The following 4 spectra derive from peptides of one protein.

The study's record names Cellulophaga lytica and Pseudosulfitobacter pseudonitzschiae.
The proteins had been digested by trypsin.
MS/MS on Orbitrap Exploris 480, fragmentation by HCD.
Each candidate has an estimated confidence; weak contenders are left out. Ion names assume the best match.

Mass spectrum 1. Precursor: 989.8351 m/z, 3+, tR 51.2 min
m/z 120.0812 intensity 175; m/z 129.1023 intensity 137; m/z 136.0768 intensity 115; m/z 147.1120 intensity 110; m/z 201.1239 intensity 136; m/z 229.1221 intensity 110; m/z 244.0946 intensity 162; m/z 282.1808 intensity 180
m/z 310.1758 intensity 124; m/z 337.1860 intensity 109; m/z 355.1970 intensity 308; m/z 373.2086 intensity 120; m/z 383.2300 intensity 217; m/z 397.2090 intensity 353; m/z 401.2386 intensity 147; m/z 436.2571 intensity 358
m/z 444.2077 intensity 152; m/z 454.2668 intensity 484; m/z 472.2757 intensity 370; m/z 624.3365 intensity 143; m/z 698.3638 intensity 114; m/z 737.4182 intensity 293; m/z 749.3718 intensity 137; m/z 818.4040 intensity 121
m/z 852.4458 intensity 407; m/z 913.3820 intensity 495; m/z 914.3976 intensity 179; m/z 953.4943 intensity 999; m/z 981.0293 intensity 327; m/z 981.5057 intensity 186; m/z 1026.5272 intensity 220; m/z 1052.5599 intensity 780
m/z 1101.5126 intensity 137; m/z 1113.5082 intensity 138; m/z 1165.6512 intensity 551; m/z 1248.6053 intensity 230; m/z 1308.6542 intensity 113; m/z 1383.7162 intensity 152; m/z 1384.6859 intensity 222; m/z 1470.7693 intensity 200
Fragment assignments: 129.1023 y1-H2O; 136.0768 imm(Y); 147.1120 y1; 201.1239 b2; 244.0946 int. DQ; 282.1808 b3-H2O; 310.1758 y2; 373.2086 int. TVTA; 383.2300 b4-H2O; 397.2090 y3; 401.2386 b4; 444.2077 int. QDLS; 454.2668 b5-H2O; 472.2757 b5; 624.3365 y5; 698.3638 b7; 737.4182 y6; 852.4458 y7; 953.4943 y8; 1026.5272 b11; 1052.5599 y9; 1165.6512 y10; 1248.6053 y23²⁺; 1383.7162 y12; 1384.6859 b14; 1470.7693 y13
Putative peptide: VTVTAPETGGIDQDLSSMLVTDLNLSYK
Reliability: 99%

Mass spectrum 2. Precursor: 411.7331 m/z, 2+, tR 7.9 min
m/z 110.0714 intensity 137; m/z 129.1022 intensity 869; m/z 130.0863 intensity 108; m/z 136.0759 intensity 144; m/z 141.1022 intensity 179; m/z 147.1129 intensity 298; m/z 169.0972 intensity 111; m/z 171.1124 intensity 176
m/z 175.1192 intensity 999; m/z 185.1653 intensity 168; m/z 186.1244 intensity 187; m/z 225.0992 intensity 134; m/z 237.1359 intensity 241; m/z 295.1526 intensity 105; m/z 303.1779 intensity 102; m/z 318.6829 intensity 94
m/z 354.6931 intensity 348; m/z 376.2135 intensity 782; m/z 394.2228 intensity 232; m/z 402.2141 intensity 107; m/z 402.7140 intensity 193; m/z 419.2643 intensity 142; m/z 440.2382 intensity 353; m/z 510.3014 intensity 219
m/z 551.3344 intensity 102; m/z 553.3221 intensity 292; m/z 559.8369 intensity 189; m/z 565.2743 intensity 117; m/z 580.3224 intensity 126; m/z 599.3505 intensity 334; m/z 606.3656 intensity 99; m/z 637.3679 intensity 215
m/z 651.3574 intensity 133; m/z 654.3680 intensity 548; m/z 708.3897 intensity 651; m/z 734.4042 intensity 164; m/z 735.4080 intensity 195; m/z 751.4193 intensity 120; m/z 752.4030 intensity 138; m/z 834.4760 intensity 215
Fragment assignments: 110.0714 imm(H); 141.1022 a2; 169.0972 b2; 175.1192 y1; 303.1779 y2; 318.6829 y5-H2O²⁺; 376.2135 y6²⁺; 440.2382 y3; 553.3221 y4; 654.3680 y5; 751.4193 y6
Putative peptide: APTLHQR
Reliability: 99%

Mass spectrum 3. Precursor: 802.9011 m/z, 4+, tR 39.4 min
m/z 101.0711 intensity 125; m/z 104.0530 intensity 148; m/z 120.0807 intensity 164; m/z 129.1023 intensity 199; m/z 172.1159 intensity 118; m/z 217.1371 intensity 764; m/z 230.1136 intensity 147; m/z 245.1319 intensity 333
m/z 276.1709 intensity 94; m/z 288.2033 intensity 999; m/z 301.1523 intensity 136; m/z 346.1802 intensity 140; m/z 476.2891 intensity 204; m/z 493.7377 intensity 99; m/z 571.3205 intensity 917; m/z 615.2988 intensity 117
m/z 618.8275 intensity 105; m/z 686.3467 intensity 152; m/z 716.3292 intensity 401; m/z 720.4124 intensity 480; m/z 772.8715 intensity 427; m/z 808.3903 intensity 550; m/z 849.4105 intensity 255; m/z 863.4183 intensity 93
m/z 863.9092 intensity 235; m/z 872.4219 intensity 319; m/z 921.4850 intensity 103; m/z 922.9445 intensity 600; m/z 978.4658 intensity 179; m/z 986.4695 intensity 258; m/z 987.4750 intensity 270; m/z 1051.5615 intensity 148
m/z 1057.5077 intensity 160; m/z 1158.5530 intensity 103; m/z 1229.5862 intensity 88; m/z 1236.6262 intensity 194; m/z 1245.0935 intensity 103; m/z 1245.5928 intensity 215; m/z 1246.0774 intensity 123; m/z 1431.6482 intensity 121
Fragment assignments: 101.0711 imm(Q); 104.0530 imm(M); 120.0807 imm(F); 217.1371 a2; 230.1136 int. QT; 245.1319 b2; 276.1709 int. FK; 288.2033 y2; 301.1523 int. AQT; 346.1802 b3; 476.2891 int. TFKV; 493.7377 y8²⁺; 571.3205 y5; 615.2988 y11²⁺; 618.8275 b11²⁺; 686.3467 y6; 716.3292 y13²⁺; 720.4124 b6; 772.8715 y14²⁺; 808.3903 y15²⁺; 849.4105 y7; 863.4183 y24³⁺; 863.9092 y16-NH3²⁺; 872.4219 y16²⁺; 922.9445 y17²⁺; 978.4658 y18-NH3²⁺; 986.4695 y8; 987.4750 y8+i; 1051.5615 b9; 1057.5077 y9; 1158.5530 y10; 1229.5862 y11; 1245.0935 y23²⁺; 1245.5928 y23²⁺+i; 1431.6482 y13
Putative peptide: MLTFKVPSFNAQTQAISDATAHYDPADLR
Reliability: 99%

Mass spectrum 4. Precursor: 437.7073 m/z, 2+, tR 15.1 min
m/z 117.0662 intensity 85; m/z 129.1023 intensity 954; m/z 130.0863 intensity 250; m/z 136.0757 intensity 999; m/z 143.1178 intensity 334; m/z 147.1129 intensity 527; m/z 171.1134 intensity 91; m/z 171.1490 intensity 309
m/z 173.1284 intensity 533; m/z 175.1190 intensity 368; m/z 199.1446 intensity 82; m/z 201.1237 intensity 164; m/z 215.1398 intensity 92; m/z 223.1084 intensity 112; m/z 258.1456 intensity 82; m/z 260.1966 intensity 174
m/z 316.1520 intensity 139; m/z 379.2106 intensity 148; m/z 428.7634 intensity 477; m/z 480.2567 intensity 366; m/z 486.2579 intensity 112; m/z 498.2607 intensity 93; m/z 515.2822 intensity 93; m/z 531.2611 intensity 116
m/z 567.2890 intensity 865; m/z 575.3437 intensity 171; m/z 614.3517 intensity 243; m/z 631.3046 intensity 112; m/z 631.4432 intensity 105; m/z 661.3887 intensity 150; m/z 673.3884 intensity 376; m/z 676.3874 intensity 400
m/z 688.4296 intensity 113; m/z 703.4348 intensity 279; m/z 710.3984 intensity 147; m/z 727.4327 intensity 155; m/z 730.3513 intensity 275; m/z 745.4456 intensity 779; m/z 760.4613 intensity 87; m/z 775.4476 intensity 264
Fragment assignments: 117.0662 a2; 136.0757 imm(Y); 175.1190 y1; 379.2106 y3; 480.2567 y4; 567.2890 y5; 730.3513 y6
Putative peptide: GSYSTGFR
Reliability: 99%
Probable co-eluting peptide: KGISEVLK (2+), giving 147.1129 y1; 260.1966 y2; 515.2822 b5; 575.3437 y5; 614.3517 b6; 727.4327 b7; 745.4456 y7

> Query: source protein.
Outer membrane insertion C-terminal signal (Celly_1643, F0RAC3, Cellulophaga lytica).

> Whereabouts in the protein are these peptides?
MLTFKVPSFNAQTQAISDATAHYDPADLR (143-171), GSYSTGFR (575-582), APTLHQR (583-589), VTVTAPETGGIDQDLSSMLVTDLNLSYK (791-818).

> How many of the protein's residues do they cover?
Out of 877 residues, 72; that is 8%.